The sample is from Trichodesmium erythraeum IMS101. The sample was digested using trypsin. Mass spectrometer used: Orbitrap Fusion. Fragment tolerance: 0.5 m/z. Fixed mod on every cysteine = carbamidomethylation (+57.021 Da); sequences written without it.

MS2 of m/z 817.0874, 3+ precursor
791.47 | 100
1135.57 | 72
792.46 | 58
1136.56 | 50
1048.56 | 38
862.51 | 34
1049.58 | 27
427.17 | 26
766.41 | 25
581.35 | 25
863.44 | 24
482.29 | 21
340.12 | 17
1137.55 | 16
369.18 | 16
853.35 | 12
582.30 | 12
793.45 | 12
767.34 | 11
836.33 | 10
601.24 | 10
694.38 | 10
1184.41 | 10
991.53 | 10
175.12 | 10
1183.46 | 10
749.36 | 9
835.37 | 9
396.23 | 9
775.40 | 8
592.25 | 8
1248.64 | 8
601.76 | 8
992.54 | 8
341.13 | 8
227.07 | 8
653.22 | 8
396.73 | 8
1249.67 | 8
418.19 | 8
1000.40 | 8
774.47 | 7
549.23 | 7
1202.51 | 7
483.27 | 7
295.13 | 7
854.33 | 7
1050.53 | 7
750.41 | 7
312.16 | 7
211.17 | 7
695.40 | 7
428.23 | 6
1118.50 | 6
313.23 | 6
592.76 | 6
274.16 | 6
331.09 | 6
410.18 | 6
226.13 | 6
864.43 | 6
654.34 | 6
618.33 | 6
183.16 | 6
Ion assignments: 175.12 = y1, 312.16 = y2, 369.18 = y3, 396.23 = y7^2, 410.18 = b4-NH3, 427.17 = b4, 428.23 = b4 13C, 482.29 = y4, 483.27 = y4 13C, 581.35 = y5, 582.30 = y5 13C, 592.25 = b11-H2O^2, 601.24 = b11^2, 653.22 = b6, 694.38 = y6, 749.36 = b7-NH3, 766.41 = b7, 767.34 = b7 13C, 774.47 = y7-NH3, 791.47 = y7, 792.46 = y7 13C, 835.37 = b8-H2O, 836.33 = b8-NH3, 853.35 = b8, 854.33 = b8 13C, 862.51 = y8, 991.53 = y9, 1000.40 = b9, 1048.56 = y10, 1049.58 = y10 13C, 1135.57 = y11, 1136.56 = y11 13C, 1248.64 = y12, 1249.67 = y12 13C
Top candidate: SPQNPEISFNSLSGEAPLVIGHR (very strong, 99%)
PTMs: none | Calculated monoisotopic mass: 2448.2397 Da | Error: +0.3 ppm | Backbone bonds with an ion: 17 of 22 | Protein match: glycerophosphodiester phosphodiesterase (Tery_2777, Q110W5) | Location: 570-592 | Protein's organism: Trichodesmium erythraeum | Precursor neutral mass: 2448.240 Da